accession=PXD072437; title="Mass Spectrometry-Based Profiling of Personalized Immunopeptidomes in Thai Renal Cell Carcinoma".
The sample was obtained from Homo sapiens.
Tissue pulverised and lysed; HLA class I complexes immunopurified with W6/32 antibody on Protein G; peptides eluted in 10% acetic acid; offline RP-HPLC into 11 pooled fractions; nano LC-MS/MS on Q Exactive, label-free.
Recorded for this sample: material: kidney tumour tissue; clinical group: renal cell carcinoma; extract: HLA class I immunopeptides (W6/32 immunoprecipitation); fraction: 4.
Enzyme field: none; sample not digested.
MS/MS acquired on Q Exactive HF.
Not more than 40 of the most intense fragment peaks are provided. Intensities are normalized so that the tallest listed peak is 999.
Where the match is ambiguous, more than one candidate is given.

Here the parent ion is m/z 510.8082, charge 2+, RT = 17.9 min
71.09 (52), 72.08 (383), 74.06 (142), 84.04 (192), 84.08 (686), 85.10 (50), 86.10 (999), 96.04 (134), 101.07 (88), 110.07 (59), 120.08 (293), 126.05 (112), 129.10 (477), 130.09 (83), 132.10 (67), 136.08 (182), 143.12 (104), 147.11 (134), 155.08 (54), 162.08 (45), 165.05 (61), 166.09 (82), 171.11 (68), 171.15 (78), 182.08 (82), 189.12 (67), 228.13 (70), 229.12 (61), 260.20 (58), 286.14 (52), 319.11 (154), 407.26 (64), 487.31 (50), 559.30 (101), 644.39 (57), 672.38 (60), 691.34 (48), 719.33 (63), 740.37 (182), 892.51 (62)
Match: KSIGDIFLK
Confidence in the match: 0.98
Formula: C48H81N11O13; Precursor error: +0.3 ppm; Matched intensity: 50%; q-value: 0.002; From protein: Protein ECT2 (ECT2, Q9H8V3); Protein positions: 530-538; Protein's organism: Homo sapiens; Measured neutral mass: 1019.602 Da; Stretches of unproven order: S2-I6
Ion assignments: 84.08 [K-NH3 immonium]; 86.10 [L/I immonium]; 120.08 [F immonium]; 129.10 [y1-H2O]; 130.09 [y1-NH3]; 147.11 [y1]; 260.20 [y2]; 286.14 [int IGD]; 407.26 [y3]; 892.51 [y8]